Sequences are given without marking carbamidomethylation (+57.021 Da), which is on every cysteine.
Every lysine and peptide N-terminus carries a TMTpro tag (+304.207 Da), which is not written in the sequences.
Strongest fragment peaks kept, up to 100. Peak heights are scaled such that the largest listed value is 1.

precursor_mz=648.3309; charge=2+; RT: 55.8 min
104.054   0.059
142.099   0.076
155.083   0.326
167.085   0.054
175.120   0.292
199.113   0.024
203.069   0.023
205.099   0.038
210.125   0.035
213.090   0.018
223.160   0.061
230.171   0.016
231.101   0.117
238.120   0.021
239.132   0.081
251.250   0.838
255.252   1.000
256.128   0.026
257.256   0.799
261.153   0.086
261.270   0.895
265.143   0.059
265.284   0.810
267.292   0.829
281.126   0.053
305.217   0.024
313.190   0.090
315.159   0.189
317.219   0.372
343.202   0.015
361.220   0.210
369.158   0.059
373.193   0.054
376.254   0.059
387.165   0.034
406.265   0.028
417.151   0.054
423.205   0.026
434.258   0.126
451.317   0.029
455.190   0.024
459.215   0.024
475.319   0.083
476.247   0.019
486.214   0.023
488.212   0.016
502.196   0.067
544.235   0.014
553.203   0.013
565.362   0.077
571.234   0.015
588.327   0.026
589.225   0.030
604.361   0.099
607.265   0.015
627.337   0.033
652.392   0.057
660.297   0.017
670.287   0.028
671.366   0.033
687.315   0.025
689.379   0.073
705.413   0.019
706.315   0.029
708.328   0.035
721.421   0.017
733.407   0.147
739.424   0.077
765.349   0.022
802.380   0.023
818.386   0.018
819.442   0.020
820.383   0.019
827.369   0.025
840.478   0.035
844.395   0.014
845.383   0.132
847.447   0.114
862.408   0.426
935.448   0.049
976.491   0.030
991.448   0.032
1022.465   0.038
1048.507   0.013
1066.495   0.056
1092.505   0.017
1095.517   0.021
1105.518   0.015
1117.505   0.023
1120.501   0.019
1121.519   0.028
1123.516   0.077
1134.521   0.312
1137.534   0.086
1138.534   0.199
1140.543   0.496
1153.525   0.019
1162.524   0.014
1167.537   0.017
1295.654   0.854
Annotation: 175.120 (y1), 361.220 (y3), 476.247 (y4), 708.328 (y6), 765.349 (y7), 862.408 (y8), 434.258 (b1), 588.327 (b3), 689.379 (b4), 935.448 (b6), 1022.465 (b7), 459.215 (y4-NH3), 844.395 (y8-H2O), 845.383 (y8-NH3), 671.366 (b4-H2O), 406.265 (a1), 1295.654 (prec), 104.054 (imm M), 305.217 (whole tag)
Putative IDs:
- EPGTMDSVR: 0.90
Precursor mass error: -3.0 ppm; Share of listed intensity explained: 20%; Peptide ends: one end was not made by the enzyme; Residues whose order the peaks leave open: none

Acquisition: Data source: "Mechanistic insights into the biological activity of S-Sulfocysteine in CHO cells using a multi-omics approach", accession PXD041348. The material is from Cricetulus griseus. Sample conditions: run type: fraction series; strain: CHO-K1 GS; material: cells; extract: tryptic peptides, high pH reversed-phase fraction; fraction: fraction 1. The sample was digested using trypsin. These spectra were measured on timsTOF Pro.